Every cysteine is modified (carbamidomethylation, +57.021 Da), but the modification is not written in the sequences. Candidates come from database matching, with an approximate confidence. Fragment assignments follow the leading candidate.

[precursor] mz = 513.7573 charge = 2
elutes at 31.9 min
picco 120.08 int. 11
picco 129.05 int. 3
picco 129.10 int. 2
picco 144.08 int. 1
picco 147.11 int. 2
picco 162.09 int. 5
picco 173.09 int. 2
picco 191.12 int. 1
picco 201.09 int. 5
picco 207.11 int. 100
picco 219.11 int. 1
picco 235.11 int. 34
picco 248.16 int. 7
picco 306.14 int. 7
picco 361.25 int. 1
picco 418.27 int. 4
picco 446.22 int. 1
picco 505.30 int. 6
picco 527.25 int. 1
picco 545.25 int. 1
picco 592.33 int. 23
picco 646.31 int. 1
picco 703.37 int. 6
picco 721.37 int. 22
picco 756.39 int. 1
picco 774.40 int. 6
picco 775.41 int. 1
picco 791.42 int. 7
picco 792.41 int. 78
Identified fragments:
147.11  y1
248.16  y2
361.25  y3
418.27  y4
505.30  y5
592.33  y6
721.37  y7
792.41  y8
235.11  b2
306.14  b3
129.10  y1-H2O
703.37  y7-H2O
774.40  y8-H2O
207.11  a2
173.09  internal AQ[Deamidated]-CO
191.12  internal FA-CO
201.09  internal AQ[Deamidated]
219.11  internal FA
120.08  imm(F)
Peptide call: SFAQ[Deamidated]SSGLTK
Probability correct: 99%
Modifications: deamidation on Q4; Chemical formula: C44H71N11O17; Theoretical neutral mass: 1025.5029 Da; Intensity explained: 93%; Taxon: Homo sapiens; Measured neutral mass: 1025.500 Da; Residues the ladder does not order: S1-F2

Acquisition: Sample organism: Homo sapiens. The protease used was trypsin. Fragmentation: HCD.